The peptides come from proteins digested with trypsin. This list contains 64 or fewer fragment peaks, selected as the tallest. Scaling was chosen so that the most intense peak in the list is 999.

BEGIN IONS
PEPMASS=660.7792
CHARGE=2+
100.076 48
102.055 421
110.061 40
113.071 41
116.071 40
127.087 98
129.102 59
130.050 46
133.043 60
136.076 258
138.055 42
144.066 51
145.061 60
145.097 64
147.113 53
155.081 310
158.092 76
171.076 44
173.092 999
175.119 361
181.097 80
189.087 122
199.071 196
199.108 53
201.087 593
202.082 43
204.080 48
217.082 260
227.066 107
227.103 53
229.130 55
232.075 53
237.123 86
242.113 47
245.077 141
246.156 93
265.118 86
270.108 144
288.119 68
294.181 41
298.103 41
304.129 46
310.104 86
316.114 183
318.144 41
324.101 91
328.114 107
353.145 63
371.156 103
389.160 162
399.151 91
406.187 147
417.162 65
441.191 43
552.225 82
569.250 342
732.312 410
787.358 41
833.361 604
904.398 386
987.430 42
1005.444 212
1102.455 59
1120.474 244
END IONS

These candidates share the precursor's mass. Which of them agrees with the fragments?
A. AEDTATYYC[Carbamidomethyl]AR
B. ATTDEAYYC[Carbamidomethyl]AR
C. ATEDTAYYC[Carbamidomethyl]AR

Candidate A: AEDTATYYC[Carbamidomethyl]AR. Matched b and y ions by option: 12 for A, 7 for B and 8 for C.

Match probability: 0.99
Peak assignments:
173.092  a2
833.361  y6
201.087  b2
102.055  imm(E)
732.312  y5
904.398  y7
175.119  y1
569.250  y4
217.082  internal DT
136.076  imm(Y)
1120.474  y9
1005.444  y8
199.071  internal DT-18
316.114  b3
389.160  y3-17
406.187  y3
245.077  internal ED
189.087  internal DT-28
227.066  internal ED-18
246.156  y2
324.101  internal YC[Carbamidomethyl]
399.151  b4-18
265.118  internal TY
237.123  internal TY-28
552.225  y4-17
158.092  y1-17
288.119  a3
417.162  b4
133.043  imm(C(cam))
1102.455  y9-18
229.130  y2-17
232.075  internal C[Carbamidomethyl]A
204.080  internal C[Carbamidomethyl]A-28
987.430  y8-18
298.103  b3-18